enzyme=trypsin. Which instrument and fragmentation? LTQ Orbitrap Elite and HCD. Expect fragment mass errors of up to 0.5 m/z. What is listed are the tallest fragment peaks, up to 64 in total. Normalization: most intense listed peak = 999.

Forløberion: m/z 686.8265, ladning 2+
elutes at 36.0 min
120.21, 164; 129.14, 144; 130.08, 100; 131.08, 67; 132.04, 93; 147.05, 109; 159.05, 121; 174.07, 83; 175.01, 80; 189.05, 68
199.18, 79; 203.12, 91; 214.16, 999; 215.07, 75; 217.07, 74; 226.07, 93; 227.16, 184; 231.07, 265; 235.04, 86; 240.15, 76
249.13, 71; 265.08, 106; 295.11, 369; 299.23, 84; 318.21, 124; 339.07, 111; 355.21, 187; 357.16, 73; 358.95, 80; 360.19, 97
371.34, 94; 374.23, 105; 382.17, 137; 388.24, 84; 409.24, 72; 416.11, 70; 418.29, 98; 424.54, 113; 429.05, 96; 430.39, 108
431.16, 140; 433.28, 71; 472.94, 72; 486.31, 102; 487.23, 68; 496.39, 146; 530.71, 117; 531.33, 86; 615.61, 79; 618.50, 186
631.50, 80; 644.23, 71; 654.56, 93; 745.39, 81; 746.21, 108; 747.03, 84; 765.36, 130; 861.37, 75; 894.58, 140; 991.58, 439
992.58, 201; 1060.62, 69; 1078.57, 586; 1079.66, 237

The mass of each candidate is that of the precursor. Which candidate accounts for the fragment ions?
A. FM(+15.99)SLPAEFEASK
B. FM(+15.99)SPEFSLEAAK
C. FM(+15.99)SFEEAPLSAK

Answer: B
b and y ions matched: 7 for A, 11 for B and 7 for C.

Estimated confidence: 0.99
Fragment assignments: y1 (147.05), y4 (418.29), y5 (531.33), y6 (618.50), y7 (765.36), y8 (894.58), y9 (991.58), y9++ (496.39), y10 (1078.57), b2 (295.11), b3 (382.17), y1-H2O (129.14), y10-H2O (1060.62), y9 isotope (992.58), y10 isotope (1079.66)